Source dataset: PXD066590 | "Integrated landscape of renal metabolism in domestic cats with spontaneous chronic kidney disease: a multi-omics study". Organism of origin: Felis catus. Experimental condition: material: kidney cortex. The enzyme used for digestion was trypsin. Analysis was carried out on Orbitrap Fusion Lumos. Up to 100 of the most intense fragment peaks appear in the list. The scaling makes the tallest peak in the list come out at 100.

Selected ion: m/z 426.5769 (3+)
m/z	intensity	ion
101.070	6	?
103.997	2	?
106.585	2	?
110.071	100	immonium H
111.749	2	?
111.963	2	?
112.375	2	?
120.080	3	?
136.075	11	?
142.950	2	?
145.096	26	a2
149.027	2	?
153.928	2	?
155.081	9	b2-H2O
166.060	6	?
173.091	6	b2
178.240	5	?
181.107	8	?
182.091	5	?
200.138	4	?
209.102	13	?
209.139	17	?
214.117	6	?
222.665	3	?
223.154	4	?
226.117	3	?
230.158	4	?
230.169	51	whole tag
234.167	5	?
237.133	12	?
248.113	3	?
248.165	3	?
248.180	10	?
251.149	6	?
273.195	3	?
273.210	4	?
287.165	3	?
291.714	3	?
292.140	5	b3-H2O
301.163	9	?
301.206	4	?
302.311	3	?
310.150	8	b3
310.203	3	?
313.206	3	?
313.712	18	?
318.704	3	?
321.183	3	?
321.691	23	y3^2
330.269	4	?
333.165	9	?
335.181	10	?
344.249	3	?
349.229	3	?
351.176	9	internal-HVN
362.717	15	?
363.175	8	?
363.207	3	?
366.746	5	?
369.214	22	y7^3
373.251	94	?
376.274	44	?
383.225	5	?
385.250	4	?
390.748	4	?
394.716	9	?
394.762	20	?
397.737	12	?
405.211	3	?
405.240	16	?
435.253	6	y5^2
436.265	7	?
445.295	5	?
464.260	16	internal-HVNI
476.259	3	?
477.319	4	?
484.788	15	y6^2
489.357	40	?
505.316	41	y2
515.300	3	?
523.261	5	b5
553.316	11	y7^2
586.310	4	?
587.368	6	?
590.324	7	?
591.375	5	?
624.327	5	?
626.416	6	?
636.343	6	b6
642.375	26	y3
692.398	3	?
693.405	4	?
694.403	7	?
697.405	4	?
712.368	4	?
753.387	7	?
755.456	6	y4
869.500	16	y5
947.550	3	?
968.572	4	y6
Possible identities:
- TAHVNIHK(+229.16)E | 0.99
Molecular formula: C53[13C]4H93N16[15N]O16; Error: -0.2 ppm; Intensity explained: 40%; Backbone bonds with an ion: 6 of 8; Precursor neutral mass: 1276.709 Da; Order taken from the database: T1-A2, K8-E9